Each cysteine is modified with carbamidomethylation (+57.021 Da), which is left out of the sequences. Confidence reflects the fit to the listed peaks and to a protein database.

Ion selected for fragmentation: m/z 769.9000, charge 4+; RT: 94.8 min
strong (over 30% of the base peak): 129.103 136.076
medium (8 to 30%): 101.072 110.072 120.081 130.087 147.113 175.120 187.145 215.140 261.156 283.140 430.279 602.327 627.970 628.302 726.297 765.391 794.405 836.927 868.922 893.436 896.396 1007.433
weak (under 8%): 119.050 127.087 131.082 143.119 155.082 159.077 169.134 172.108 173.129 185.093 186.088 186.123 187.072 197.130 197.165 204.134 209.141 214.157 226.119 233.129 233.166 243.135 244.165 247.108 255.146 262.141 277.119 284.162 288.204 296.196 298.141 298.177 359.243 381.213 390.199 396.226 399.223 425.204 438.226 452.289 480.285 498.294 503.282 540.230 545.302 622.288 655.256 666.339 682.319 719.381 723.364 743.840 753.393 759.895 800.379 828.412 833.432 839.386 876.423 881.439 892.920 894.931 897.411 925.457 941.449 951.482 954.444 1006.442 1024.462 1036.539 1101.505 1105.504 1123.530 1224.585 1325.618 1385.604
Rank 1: KILNKIESGELDPERM(+15.99)GSGIQYGDAALR
Conf.: 0.90
Next best: none in contention
Mods: oxidation on M16 | Calculated monoisotopic mass: 3075.5659 Da | Source protein: Ras-related protein Rab-4A (RAB4A, P20338) | Taxon: Homo sapiens
Fragment ions: [(136.076, "immonium Y"), (602.327, "y6"), (430.279, "y4"), (765.391, "y7"), (836.927, "y16-64^2"), (175.120, "y1"), (101.072, "immonium Q"), (893.436, "y8"), (868.922, "y16^2"), (876.423, "y8-17"), (545.302, "y5"), (452.289, "b4-17"), (288.204, "y2"), (438.226, "y8-18^2"), (169.134, "b3-18^2"), (359.243, "y3")]

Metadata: Biological source: Homo sapiens. Experimental condition: material: primary fibroblasts; treatment: untreated control; extract: cytoplasmic fraction; method: LC-MS/MS data-dependent, Q Exactive, label-free. Proteins were proteolysed with trypsin. Fragmentation = HCD.